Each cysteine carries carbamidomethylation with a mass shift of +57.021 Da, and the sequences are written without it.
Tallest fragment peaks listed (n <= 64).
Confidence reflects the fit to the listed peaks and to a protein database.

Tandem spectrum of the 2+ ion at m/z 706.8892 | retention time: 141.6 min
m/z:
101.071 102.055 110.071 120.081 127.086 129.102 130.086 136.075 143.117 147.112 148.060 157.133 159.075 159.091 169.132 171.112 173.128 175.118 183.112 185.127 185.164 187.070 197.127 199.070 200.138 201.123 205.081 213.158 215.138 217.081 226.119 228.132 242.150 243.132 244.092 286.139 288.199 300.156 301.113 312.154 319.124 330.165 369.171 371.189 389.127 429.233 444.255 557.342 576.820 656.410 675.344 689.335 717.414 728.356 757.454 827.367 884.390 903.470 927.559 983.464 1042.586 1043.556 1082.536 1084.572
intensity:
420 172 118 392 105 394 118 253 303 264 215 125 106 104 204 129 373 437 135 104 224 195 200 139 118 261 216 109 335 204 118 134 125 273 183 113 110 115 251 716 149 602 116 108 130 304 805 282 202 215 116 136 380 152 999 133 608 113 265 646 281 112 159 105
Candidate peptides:
- LEQDGITVIPTAR - almost certain
PTMs: none
Elemental formula: C61H105N17O21
Matched intensity: 33%
Cleavages seen: 8 of 12
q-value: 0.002
Cleavage: one end was not made by the enzyme
Stretches of unproven order: L1-E2, G5-I6, P10-A12
Peak labels: y7+ = 757.454 | y4+ = 444.255 | y1+ = 175.118 | imm Q = 101.071 | a2+ = 215.138 | y5+ = 557.342 | y10+ = 1042.586 | b2+ = 243.132 | y9+ = 927.559 | int(QDG) = 301.113 | y6+ = 656.410 | y11-H2O++ = 576.820 | imm E = 102.055 | int(DGI) = 286.139 | b3+ = 371.189

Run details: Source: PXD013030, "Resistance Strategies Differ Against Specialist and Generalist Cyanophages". Sample details: organism: Synechococcus; treatment: cyanophage infection. Enzymatic digestion was performed using trypsin. The mass spectrometer used was Q Exactive, with HCD as the fragmentation method.